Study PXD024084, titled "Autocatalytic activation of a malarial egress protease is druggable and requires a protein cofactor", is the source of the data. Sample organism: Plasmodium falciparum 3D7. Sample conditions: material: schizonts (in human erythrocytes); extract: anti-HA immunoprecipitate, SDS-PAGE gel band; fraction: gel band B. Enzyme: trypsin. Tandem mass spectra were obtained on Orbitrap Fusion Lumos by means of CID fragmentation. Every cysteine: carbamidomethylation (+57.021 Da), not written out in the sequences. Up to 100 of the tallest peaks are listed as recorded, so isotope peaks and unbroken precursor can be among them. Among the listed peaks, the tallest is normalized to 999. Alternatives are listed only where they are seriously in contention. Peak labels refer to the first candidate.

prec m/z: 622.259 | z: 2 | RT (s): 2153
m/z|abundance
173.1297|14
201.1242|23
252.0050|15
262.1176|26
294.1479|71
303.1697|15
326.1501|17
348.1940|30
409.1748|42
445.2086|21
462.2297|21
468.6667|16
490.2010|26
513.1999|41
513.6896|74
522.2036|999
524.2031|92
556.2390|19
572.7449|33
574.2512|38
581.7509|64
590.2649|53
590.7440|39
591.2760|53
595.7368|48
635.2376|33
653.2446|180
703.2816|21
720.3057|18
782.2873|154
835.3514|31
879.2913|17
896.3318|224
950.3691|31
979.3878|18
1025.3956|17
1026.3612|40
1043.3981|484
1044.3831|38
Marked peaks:
522.2036	y8++
1043.3981	y8
896.3318	y7
653.2446	y5
782.2873	y6
524.2031	y4
513.6896	y8-NH3++
294.1479	y2
590.2649	parent-CH4SO++
591.2760	b5
409.1748	y3
513.1999	y8-H2O++
1026.3612	y8-NH3
574.2512	b5-NH3
635.2376	y5-H2O
835.3514	b7
950.3691	b8
348.1940	b3
490.2010	y8-CH4SO++
262.1176	internal FN
201.1242	b2
445.2086	b4-NH3
462.2297	b4
1025.3956	y8-H2O
879.2913	y7-NH3
173.1297	a2
Proposed sequence: SIFNEEDDM(+15.99)K
Estimated probability: 0.99
Could also be: n/a
Modified residues: oxidation on M9
Theoretical neutral mass: 1242.5074 Da
Protein: Ribosome biogenesis protein TSR1, putative (PF3D7_1451900, Q8IKV7)
Taxon: Plasmodium falciparum
Precursor neutral mass: 1242.503 Da
Residues whose order the peaks leave open: S1-I2, M9-K10